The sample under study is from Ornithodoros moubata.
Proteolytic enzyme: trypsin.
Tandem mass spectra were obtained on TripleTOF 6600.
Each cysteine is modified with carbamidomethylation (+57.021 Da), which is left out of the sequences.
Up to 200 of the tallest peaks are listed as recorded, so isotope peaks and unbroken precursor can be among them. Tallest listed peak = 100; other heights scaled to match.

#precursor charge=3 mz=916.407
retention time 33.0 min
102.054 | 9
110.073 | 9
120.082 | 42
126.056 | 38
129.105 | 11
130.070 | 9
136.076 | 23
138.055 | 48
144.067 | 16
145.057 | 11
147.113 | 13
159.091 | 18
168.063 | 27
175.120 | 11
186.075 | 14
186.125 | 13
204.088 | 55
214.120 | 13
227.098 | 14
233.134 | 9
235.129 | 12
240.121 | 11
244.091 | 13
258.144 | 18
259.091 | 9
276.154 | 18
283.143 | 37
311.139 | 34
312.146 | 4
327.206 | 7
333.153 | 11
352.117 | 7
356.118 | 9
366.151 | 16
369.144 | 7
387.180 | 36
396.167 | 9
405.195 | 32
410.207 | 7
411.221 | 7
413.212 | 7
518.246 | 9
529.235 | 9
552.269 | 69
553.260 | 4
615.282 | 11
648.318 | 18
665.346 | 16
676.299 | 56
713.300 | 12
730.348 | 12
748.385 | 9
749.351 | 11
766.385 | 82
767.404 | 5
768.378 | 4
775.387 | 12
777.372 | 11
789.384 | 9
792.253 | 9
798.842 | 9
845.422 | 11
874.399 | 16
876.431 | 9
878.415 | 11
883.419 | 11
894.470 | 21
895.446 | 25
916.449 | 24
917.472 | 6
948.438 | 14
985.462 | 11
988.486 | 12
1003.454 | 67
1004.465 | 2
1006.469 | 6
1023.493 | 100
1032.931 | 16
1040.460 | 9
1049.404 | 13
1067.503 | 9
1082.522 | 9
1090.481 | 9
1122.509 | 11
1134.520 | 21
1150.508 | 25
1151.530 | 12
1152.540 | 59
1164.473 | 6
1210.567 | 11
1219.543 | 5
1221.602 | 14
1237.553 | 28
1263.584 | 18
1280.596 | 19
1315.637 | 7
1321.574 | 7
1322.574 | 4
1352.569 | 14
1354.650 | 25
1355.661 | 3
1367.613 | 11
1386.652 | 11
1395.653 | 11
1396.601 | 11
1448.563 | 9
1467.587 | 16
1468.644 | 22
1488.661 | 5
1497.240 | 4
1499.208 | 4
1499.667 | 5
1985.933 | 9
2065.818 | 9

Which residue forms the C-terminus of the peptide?
That is lysine (K).

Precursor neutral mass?
2746.199 Da, where the mass equals 3 times (m/z − 1.00728).

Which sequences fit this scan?
FYVEHPTEFSDDQEEQTLFEEK
Estimated confidence: very high
Close rivals: nothing close

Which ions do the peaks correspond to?
* 147.113 = y1
* 276.154 = y2
* 405.195 = y3
* 552.269 = y4
* 665.346 = y5
* 766.385 = y6
* 894.470 = y7
* 1023.493 = y8
* 1152.540 = y9
* 1280.596 = y10
* 1395.653 = y11
* 311.139 = b2
* 410.207 = b3
* 676.299 = b5
* 387.180 = b6++
* 874.399 = b7
* 1003.454 = b8
* 1150.508 = b9
* 1237.553 = b10
* 1352.569 = b11
* 1467.587 = b12
* 129.105 = y1-H2O
* 258.144 = y2-H2O
* 130.070 = y2-NH3++
* 648.318 = y5-NH3
* 748.385 = y6-H2O
* 749.351 = y6-NH3
* 876.431 = y7-H2O
* 1006.469 = y8-NH3
* 1134.520 = y9-H2O
* 1263.584 = y10-NH3
* 985.462 = b8-H2O
* 1219.543 = b10-H2O
* 2065.818 = b17-NH3
* 1032.931 = b17-H2O++
* 283.143 = a2
* 1122.509 = a9
* 244.091 = int. DQ
* 259.091 = int. EE
* 529.235 = int. YVEH
* 102.054 = Imm-E
* 110.073 = Imm-H
* 120.082 = Imm-F
* 136.076 = Imm-Y
* 312.146 = b2 isotope
* 1004.465 = b8 isotope
* 1151.530 = b9 isotope

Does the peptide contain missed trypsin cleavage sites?
Missed sites: 0.

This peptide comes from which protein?
Uncharacterized protein (A0A1Z5L575), residues 297 to 318.